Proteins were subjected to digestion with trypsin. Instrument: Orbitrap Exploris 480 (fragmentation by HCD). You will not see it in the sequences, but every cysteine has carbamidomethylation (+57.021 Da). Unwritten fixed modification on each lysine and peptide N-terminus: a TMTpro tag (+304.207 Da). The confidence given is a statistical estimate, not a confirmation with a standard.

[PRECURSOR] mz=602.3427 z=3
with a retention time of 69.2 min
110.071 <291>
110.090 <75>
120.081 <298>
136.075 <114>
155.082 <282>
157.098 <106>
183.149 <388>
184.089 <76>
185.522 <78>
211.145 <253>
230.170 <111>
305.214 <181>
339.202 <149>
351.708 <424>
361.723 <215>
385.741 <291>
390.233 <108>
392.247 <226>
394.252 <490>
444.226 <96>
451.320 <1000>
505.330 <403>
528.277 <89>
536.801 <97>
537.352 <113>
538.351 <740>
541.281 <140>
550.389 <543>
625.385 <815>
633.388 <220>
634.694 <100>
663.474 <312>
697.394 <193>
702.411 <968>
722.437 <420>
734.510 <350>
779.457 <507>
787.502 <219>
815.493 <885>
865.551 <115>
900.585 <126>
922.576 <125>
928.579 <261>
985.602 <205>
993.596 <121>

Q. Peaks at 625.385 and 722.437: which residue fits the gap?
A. Gap: 97.052 | Match: proline (P) | Residue mass: 97.053

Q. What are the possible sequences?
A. SLQS[Phospho]LLGPSSK, 99%

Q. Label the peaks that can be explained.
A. 451.32 (y1), 702.41 (b4-H3PO4), 815.49 (b5-H3PO4), 625.39 (y3), 538.35 (y2), 779.46 (y5), 722.44 (y4), 505.33 (b2), 155.08 (internal GP), 928.58 (b6-H3PO4), 392.25 (b1), 633.39 (b3), 361.72 (y4(2+)), 985.60 (b7-H3PO4), 305.21 (cleaved tag), 390.23 (y5(2+))

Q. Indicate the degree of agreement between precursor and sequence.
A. The calculated m/z comes out at 602.3404, for an error of +3.9 ppm.